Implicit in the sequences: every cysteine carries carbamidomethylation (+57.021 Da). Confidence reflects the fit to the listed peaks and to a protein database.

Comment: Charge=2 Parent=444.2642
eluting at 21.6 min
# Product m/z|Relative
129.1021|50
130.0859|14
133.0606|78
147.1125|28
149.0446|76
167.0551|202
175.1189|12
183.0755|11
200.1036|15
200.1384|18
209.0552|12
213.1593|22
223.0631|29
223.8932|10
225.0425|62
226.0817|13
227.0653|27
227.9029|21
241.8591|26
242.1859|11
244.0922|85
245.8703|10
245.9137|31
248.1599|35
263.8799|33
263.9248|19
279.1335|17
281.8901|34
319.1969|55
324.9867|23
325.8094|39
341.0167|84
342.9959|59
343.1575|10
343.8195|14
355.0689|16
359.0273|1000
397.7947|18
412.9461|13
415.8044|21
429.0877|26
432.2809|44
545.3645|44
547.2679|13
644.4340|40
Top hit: DQVIIATK
Assignment confidence: 99%
Modified residues: none
Elemental formula: C39H70N10O13
Intensity explained: 18%
Cleavages seen: 6 of 7
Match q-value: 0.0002
Order not shown by the fragments: D1-Q2
Identified fragments: 129.1021 = y1-H2O | 130.0859 = y1-NH3 | 147.1125 = y1 | 226.0817 = b2-H2O | 227.0653 = b2-NH3 | 244.0922 = b2 | 248.1599 = y2 | 319.1969 = y3 | 343.1575 = b3 | 432.2809 = y4 | 545.3645 = y5 | 644.4340 = y6

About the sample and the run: enzyme=trypsin. Instrument: Q Exactive (fragmentation by HCD).